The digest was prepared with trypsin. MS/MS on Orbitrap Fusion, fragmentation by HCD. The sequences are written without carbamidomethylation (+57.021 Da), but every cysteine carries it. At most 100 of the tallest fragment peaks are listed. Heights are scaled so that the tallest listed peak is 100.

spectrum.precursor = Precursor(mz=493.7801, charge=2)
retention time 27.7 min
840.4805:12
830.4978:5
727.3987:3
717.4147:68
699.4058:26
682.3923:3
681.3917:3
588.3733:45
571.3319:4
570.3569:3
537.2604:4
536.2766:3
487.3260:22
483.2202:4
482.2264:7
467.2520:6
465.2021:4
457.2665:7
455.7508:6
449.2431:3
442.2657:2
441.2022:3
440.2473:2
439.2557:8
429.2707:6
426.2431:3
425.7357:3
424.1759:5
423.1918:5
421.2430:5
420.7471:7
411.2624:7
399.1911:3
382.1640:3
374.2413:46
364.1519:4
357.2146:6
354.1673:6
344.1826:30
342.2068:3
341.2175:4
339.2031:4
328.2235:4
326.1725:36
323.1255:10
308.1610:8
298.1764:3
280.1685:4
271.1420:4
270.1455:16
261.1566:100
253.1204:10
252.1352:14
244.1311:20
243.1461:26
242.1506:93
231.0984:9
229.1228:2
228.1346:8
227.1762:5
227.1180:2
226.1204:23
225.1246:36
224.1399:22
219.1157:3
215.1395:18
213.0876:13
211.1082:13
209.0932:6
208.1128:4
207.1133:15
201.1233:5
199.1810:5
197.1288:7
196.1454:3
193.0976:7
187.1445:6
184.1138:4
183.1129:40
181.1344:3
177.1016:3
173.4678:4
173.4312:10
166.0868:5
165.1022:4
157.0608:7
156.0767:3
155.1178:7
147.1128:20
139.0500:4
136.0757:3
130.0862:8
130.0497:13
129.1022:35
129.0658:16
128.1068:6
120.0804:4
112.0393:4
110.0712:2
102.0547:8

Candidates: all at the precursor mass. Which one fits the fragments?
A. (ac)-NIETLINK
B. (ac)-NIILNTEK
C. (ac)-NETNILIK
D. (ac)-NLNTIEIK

Result: A, (ac)-NIETLINK.

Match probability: 85%
Annotated peaks: 102.0547: imm E, 129.0658: a1, 129.1022: y1-H2O, 130.0862: y1-NH3, 147.1128: y1, 157.0608: b1, 187.1445: TL-CO internal, 197.1288: TL-H2O internal, 199.1810: LI-CO internal, 213.0876: ET-H2O internal, 215.1395: TL internal, 227.1762: LI internal, 228.1346: IN internal, 231.0984: ET internal, 242.1506: a2, 243.1461: y2-H2O, 244.1311: y2-NH3, 252.1352: b2-H2O, 253.1204: b2-NH3, 261.1566: y2, 270.1455: b2, 326.1725: IET-H2O internal, 328.2235: TLI internal, 341.2175: LIN internal, 344.1826: IET internal, 357.2146: y3-NH3, 374.2413: y3, 382.1640: b3-NH3, 399.1911: b3, 442.2657: TLIN internal, 457.2665: IETL internal, 482.2264: b4-H2O, 487.3260: y4, 570.3569: y5-H2O, 588.3733: y5, 699.4058: y6-H2O, 717.4147: y6, 830.4978: y7